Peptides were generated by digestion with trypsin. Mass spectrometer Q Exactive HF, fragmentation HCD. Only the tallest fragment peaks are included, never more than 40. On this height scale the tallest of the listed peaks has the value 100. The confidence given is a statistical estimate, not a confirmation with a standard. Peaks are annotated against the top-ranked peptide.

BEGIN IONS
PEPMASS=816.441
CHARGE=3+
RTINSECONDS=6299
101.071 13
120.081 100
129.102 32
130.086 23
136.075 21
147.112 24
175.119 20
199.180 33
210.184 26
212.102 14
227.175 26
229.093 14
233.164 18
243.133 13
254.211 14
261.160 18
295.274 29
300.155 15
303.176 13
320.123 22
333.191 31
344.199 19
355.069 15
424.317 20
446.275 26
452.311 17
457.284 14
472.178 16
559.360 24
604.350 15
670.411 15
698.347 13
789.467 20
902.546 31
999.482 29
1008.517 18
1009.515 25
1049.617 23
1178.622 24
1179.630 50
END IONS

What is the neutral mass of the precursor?
2446.301 Da, found by subtracting 1.00728 from the m/z and multiplying the difference by 3.

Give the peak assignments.
120.081: Imm-F, 129.102: y1-H2O, 130.086: y1-NH3, 147.112: y1, 229.093: b2, 333.191: y2, 344.199: int. LMV, 446.275: y3, 457.284: int. LMVI, 472.178: b4, 559.360: y4, 698.347: b6, 789.467: y6, 902.546: y7, 1049.617: y8

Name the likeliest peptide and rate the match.
1) NNNELLLSGSENLFLMVILWK, probability 99%

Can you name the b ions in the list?
b2, b4 and b6.